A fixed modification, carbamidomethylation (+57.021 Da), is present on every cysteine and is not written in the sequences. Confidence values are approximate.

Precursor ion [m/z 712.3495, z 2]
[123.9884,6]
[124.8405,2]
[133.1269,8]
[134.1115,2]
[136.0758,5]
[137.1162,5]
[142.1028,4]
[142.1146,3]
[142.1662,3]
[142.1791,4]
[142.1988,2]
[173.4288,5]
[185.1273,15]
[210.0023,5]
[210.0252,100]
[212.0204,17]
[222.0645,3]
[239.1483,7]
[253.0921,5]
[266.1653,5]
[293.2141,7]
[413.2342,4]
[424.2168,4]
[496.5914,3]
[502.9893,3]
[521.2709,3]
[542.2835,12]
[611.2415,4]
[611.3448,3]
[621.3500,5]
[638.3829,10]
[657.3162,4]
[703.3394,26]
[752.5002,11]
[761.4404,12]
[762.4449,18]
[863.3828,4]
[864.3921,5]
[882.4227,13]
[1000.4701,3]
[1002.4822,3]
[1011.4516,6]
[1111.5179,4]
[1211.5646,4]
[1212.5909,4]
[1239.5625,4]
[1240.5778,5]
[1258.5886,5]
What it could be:
- R(+10)AGELTEDEVER(+10)	about even
Measured neutral mass: 1422.684 Da
Peak labels:
185.1273: y1
413.2342: y3
424.2168: b4
542.2835: y4
657.3162: y5
703.3394: precursor-H2O²⁺
864.3921: b8-H2O
882.4227: b8
1000.4701: y8
1011.4516: b9
1111.5179: y9-H2O
1239.5625: b11
1240.5778: y11-NH3

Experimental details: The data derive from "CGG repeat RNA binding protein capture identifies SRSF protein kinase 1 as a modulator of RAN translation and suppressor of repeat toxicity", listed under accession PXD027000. The sample analysed here came from Homo sapiens. The study captures proteins bound to CGG repeat RNA inside cells to find regulators of repeat-associated non-AUG (RAN) translation in FXTAS. HEK293T cells were SILAC-labelled, with light cells expressing a PP7-tagged AUG-nLuc control RNA, medium cells a CGG100 repeat RNA and heavy cells a GGGGCC70 repeat RNA. Tagged RNAs were pulled down via FLAG-tagged PP7 coat protein under basal conditions or after thapsigargin-induced stress, in two independent experiments. Conditions of this sample: strain: HEK293T; material: cells; extract: FLAG pull-down of PP7-tagged RNA. Proteolytic enzyme: trypsin. The instrument in this experiment was Orbitrap Fusion; ions were fragmented by HCD.